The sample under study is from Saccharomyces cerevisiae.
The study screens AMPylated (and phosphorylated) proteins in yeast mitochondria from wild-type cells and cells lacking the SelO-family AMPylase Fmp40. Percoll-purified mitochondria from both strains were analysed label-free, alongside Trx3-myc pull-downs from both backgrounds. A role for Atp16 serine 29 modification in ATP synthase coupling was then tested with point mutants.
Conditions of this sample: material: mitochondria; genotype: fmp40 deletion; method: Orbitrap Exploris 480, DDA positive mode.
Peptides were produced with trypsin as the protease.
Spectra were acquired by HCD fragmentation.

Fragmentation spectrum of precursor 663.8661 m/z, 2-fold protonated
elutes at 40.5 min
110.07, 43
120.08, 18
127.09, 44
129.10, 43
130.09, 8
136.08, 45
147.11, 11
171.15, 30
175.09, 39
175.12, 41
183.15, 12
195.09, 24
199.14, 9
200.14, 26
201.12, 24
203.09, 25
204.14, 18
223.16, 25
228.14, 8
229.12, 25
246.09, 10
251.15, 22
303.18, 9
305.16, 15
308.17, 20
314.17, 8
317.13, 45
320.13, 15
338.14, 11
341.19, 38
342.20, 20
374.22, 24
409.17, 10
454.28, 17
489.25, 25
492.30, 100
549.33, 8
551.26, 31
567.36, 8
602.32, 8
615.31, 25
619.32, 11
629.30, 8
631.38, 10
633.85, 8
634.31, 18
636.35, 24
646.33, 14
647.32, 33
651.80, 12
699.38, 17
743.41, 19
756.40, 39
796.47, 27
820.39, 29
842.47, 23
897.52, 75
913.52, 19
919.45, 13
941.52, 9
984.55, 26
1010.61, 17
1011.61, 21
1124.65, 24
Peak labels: 147.11 -> y1, 204.14 -> y2, 341.19 -> y3, 454.28 -> y4, 567.36 -> y5, 796.47 -> y7, 897.52 -> y8, 1010.61 -> y9, 1124.65 -> y10, 203.09 -> b2, 317.13 -> b3, 129.10 -> y1-H2O, 130.09 -> y1-NH3, 175.09 -> a2, 308.17 -> internal-LHG, 492.30 -> internal-QLLH, 110.07 -> imm. H, 1011.61 -> y9 iso1
Ranking:
  AMNITTQLLHGK (99%)
Modified residues: none | Chemical formula: C57H99N17O17S | Calculated mass: 1325.7126 Da | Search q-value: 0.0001 | Taxon: Saccharomyces cerevisiae | Observed mass: 1325.718 Da | Residues whose order the peaks leave open: A1-M2, T6-Q7